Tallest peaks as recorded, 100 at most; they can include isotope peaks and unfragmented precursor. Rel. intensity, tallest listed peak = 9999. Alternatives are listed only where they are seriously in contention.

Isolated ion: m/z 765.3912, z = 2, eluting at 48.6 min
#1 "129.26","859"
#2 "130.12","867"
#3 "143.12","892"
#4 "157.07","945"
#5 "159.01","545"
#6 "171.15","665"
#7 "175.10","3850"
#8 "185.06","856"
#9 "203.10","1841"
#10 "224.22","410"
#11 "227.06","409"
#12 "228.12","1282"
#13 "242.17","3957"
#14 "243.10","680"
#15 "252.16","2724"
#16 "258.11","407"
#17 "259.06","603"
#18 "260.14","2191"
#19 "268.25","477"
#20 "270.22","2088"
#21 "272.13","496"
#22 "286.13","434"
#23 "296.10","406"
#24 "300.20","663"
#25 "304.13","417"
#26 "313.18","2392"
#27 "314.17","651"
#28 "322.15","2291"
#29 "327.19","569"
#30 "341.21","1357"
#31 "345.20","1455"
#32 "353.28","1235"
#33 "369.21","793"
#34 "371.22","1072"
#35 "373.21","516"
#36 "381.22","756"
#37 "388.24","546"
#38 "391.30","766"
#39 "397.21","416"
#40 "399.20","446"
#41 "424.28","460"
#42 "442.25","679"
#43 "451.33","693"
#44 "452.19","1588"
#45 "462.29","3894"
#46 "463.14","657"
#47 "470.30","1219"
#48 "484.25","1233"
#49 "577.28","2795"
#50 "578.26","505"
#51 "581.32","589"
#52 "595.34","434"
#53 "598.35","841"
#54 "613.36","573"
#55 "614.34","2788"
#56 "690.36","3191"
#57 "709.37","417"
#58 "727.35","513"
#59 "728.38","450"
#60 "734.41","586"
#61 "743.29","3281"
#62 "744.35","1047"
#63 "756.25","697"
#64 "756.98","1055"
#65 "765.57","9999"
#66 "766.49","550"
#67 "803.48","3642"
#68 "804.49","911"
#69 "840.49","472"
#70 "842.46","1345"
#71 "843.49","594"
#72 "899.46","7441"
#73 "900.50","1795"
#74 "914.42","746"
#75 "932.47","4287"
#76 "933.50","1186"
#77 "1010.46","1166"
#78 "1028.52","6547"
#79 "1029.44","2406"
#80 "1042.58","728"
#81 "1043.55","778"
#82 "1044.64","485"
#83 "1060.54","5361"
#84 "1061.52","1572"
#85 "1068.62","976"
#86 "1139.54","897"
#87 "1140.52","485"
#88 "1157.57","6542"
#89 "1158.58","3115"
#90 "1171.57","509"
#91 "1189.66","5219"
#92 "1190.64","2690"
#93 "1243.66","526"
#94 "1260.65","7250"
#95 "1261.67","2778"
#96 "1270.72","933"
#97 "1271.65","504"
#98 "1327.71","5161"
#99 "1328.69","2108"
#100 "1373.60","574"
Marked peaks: [(175.10, "y1"), (304.13, "y2"), (391.30, "y3"), (462.29, "y4"), (577.28, "y5"), (690.36, "y6"), (803.48, "y7"), (932.47, "y8"), (1060.54, "y9"), (1189.66, "y10"), (595.34, "y10++"), (1260.65, "y11"), (1373.60, "y12"), (157.07, "b1"), (270.22, "b2"), (341.21, "b3"), (470.30, "b4"), (598.35, "b5"), (727.35, "b6"), (840.49, "b7"), (1068.62, "b9"), (1139.54, "b10"), (286.13, "y2-H2O"), (373.21, "y3-H2O"), (1042.58, "y9-H2O"), (1043.55, "y9-NH3"), (1171.57, "y10-H2O"), (1243.66, "y11-NH3"), (252.16, "b2-H2O"), (452.19, "b4-H2O"), (581.32, "b5-NH3"), (709.37, "b6-H2O"), (129.26, "a1"), (242.17, "a2"), (313.18, "a3"), (442.25, "a4"), (756.25, "precursor-H2O++"), (463.14, "y4 13C"), (578.26, "y5 13C"), (804.49, "y7 13C"), (933.50, "y8 13C"), (1044.64, "y9-NH3 13C"), (1061.52, "y9 13C"), (1140.52, "b10 13C"), (1190.64, "y10 13C"), (1261.67, "y11 13C")]
Suggested sequence: [+27.9949]-KIAEQELLDASER - 90%
Chemical formula: C64H108N18O25 | Precursor error: -3.6 ppm | Matched intensity: 48% | Bond coverage: 12 of 12 | Measured neutral mass: 1528.768 Da | Residues whose order the peaks leave open: none

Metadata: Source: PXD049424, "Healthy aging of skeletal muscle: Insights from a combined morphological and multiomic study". Source species: Homo sapiens. Sample details: material: skeletal muscle biopsy; clinical group: healthy (no neuromuscular disorder); extract: whole tissue protein lysate, tryptic digest. Cleavage enzyme: trypsin. The instrument was Orbitrap Fusion Lumos, and the fragmentation method was HCD. MS2 resolution: low (0.5 m/z tolerance).